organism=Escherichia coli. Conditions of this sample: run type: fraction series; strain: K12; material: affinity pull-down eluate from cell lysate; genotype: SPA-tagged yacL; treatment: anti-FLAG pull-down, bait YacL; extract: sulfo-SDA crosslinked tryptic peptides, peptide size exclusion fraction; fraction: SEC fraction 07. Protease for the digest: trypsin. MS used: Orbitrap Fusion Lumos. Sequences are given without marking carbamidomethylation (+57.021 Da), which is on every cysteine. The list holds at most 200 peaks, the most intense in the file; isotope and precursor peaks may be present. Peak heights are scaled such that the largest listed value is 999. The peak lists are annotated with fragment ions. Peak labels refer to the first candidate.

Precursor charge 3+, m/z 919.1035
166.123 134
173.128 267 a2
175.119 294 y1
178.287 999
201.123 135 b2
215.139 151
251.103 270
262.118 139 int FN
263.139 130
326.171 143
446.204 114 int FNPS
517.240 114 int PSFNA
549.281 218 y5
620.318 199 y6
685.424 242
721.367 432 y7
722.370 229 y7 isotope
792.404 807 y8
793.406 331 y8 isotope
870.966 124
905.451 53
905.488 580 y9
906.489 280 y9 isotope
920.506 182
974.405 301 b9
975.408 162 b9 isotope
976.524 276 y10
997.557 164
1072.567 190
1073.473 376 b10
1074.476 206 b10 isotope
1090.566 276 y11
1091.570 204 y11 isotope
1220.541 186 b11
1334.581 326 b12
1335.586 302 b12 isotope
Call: SLDDGFMHAVFNPSFNALATAMATAR (99%)
PTMs: none
Calculated monoisotopic mass: 2754.2894 Da
Mass error: -0.3 ppm
Share of listed intensity explained: 71%
Bonds covered: 13 of 25
Organism: Escherichia coli
Observed mass: 2754.289 Da